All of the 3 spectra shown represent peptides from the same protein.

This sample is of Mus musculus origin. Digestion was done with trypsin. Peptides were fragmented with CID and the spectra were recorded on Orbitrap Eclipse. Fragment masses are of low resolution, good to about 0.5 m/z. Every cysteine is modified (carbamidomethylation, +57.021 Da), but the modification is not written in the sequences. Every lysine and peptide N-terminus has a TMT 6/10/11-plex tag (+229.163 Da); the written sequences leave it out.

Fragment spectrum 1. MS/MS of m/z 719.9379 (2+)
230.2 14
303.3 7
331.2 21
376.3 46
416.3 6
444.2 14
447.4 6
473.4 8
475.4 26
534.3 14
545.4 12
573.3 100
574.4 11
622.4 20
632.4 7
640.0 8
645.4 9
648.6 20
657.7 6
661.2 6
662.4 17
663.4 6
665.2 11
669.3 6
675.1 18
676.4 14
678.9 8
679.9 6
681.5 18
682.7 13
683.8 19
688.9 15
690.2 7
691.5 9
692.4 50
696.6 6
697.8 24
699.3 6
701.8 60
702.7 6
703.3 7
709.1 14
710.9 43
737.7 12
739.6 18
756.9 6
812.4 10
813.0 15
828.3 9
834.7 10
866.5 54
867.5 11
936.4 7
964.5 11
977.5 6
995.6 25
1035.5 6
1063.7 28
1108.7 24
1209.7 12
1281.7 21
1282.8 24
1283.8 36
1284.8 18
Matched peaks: 303.3 a1+; 331.2 b1+; 376.3 y1+; 416.3 a2+; 444.2 b2+; 475.4 y2+; 545.4 a3+; 573.3 b3+; 574.4 b3+ M+1; 622.4 y3+; 692.4 a4+; 710.9 precursor-H2O++; 866.5 y5+; 867.5 y5+ M+1; 964.5 b6+; 977.5 y6-H2O+; 995.6 y6+; 1035.5 a7+; 1063.7 b7+; 1108.7 y7+
First choice: TLEFPFVK
Confidence: firm

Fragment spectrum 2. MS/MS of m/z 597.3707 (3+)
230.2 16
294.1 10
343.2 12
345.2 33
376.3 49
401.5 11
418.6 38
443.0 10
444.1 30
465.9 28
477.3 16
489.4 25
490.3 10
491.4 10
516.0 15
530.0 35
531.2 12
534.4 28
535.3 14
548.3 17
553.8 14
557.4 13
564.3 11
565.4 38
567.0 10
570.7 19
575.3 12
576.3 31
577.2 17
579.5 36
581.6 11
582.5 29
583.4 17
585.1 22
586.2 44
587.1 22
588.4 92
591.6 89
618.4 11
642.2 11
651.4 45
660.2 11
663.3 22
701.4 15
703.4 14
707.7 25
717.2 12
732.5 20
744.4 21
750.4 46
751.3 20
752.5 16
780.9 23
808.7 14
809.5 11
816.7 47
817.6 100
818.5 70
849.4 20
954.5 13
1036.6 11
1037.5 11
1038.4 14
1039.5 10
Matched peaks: 376.3 y1+; 401.5 b3++; 465.9 b4++; 489.4 y2+; 490.3 y2+ M+1; 530.0 b5++; 591.6 precursor-H2O+++; 618.4 y3+; 651.4 b7++; 732.5 y4+
First choice: KITEQNELK
Confidence: firm

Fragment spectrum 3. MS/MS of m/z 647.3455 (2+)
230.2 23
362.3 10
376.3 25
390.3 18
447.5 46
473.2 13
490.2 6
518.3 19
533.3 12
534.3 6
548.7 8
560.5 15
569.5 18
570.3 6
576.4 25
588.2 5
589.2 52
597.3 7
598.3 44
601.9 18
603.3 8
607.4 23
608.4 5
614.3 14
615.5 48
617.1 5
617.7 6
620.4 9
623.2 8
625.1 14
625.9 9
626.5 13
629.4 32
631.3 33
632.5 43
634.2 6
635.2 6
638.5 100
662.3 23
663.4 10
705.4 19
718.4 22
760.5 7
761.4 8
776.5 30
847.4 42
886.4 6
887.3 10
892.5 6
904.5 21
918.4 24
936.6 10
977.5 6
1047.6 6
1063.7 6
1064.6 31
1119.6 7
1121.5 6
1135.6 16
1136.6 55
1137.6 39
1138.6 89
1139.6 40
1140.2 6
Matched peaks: 362.3 a1+; 376.3 y1+; 390.3 b1+; 447.5 y2+; 490.2 a2+; 518.3 b2+; 576.4 y3+; 589.2 b3+; 638.5 precursor-H2O++; 705.4 y4+; 718.4 b4+; 776.5 y5+; 847.4 b5+; 886.4 y6-H2O+; 904.5 y6+; 918.4 b6+
First choice: CQAEEAK
Confidence: firm

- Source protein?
  Structural maintenance of chromosomes flexible hinge domain-containing protein 1 (Smchd1, Q6P5D8).